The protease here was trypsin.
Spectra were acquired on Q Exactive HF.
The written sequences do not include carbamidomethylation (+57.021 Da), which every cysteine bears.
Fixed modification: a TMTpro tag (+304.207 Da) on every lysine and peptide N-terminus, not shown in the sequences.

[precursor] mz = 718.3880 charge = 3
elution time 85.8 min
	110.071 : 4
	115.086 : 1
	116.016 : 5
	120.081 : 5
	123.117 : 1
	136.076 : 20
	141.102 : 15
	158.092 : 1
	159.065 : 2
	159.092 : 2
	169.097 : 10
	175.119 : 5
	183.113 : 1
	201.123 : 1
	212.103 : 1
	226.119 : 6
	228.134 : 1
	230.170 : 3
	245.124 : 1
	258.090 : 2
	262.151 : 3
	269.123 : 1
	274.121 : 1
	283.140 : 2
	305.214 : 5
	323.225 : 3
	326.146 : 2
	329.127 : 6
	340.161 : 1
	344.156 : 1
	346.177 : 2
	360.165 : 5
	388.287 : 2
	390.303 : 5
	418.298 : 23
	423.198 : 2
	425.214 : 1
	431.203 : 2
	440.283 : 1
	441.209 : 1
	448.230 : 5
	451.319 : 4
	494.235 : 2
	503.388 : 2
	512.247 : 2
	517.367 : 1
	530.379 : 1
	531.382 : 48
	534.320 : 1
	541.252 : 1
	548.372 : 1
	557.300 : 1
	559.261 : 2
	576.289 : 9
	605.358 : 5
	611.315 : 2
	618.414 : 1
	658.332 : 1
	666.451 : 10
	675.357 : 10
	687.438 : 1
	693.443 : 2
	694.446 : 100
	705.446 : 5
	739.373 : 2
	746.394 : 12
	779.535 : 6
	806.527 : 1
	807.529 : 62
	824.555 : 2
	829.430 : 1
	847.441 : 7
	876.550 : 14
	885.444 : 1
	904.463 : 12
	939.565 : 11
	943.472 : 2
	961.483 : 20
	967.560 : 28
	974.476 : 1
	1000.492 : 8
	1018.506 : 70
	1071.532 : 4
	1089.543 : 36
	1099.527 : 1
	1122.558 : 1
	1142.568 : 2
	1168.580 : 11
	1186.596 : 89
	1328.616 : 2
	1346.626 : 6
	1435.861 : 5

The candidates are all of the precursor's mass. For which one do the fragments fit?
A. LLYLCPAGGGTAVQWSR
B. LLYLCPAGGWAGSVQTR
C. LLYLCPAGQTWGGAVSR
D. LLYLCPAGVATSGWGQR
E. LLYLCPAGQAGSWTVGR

Option A. Count the b and y ions that match: 18 for A, 12 for B, 12 for C, 11 for D and 11 for E.

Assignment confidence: almost certain
Labelled peaks: b3 = 694.45, y12 = 1186.60, y10 = 1018.51, b4 = 807.53, b2 = 531.38, y11 = 1089.54, b5 = 967.56, b1 = 418.30, y9 = 961.48, imm(Y) = 136.08, int PA-CO = 141.10, y8 = 904.46, y6 = 746.39, y12-H2O = 1168.58, a5 = 939.57, a3 = 666.45, int PA = 169.10, y5 = 675.36, y4 = 576.29, y10-H2O = 1000.49, y7 = 847.44, a4 = 779.54, int PAG = 226.12, y13 = 1346.63, int CPA = 329.13, y1 = 175.12, whole tag = 305.21, y3 = 448.23, a1 = 390.30, y11-H2O = 1071.53, y2 = 262.15, int PAGG = 283.14, y4-NH3 = 559.26, y13-H2O = 1328.62, a2 = 503.39, int CP = 258.09, imm(W) = 159.09, y3-NH3 = 431.20, y9-H2O = 943.47, int LC = 274.12, y2-NH3 = 245.12, y7-H2O = 829.43, int PAGGG = 340.16, y1-NH3 = 158.09, int VQ = 228.13, int PAGGGT = 441.21, y5-NH3 = 658.33